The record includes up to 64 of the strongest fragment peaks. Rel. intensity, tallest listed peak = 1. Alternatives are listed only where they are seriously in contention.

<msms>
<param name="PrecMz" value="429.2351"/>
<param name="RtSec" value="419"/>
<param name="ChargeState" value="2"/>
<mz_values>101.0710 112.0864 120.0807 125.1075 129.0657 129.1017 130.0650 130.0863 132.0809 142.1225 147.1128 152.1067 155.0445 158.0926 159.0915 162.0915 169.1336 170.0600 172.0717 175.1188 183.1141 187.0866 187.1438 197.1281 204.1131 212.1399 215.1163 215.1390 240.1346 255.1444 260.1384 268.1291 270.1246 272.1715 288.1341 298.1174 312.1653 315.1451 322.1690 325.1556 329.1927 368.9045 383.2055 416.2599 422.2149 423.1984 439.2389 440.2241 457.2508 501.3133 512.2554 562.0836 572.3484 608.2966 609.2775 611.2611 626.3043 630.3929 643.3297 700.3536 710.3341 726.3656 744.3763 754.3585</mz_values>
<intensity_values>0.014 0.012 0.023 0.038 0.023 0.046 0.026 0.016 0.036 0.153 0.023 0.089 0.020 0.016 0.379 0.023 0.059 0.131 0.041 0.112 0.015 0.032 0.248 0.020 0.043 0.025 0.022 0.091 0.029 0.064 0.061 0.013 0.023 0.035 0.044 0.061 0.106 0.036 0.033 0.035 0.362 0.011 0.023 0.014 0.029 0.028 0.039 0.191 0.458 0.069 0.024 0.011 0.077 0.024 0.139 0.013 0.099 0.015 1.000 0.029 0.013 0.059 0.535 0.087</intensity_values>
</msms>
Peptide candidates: {"LTWQGPR": "99%"}
Modifications: none; Calculated monoisotopic mass: 856.4555 Da; Backbone bonds with an ion: 6 of 6; Neutral mass: 856.456 Da
Peaks accounted for: 101.0710 is immonium Q | 112.0864 is immonium R-NH3 | 158.0926 is y1-NH3 | 159.0915 is immonium W | 175.1188 is y1 | 187.1438 is a2 | 197.1281 is b2-H2O | 215.1390 is b2 | 255.1444 is y2-NH3 | 260.1384 is TW-CO internal | 270.1246 is TW-H2O internal | 272.1715 is y2 | 288.1341 is TW internal | 312.1653 is y3-NH3 | 315.1451 is WQ internal | 322.1690 is y5 2+ | 329.1927 is y3 | 383.2055 is b3-H2O | 439.2389 is y4-H2O | 440.2241 is y4-NH3 | 457.2508 is y4 | 626.3043 is y5-NH3 | 643.3297 is y5 | 726.3656 is y6-H2O | 744.3763 is y6

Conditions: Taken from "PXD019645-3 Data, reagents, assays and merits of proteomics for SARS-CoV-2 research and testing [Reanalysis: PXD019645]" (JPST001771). Recorded for this sample: material: cells. Digestion: trypsin. The instrument was Orbitrap Fusion Lumos.